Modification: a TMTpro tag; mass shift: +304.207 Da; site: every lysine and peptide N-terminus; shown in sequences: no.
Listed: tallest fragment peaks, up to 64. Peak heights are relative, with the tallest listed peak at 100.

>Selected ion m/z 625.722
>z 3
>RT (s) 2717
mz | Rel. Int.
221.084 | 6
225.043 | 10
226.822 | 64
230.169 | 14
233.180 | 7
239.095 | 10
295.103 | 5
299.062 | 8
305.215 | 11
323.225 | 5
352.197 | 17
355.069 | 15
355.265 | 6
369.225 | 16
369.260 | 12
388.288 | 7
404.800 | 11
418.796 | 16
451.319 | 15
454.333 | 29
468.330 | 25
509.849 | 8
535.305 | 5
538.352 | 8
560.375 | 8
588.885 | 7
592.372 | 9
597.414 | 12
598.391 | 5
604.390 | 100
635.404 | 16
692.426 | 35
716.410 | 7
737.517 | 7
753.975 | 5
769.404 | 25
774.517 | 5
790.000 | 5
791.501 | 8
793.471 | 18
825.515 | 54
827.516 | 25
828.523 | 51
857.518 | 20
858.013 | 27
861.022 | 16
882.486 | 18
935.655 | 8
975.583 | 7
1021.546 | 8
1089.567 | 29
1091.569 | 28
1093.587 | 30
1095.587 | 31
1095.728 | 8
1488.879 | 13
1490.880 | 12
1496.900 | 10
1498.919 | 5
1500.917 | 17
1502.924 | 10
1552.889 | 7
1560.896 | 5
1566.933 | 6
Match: KVVM(ox)TGPSK
Posterior probability: 99%
Runners-up: none
Formula: C65[13C]21H150N14[15N]6O22S | Cleavages seen: 8 of 8 | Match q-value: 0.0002 | Precursor neutral mass: 1874.144 Da
Identified fragments: precursor-CH4SO+++ (604.390), y4 (692.426), b3++ (468.330), y5 (793.471), y3 (635.404), b2++ (418.796), y1 (451.319), b1++ (369.260), tag ion (305.215), b5++ (592.372), y2 (538.352), b3 (935.655), y7-CH4SO (975.583), b1 (737.517)

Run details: The digest was prepared with trypsin. MS instrument: Orbitrap Fusion Lumos.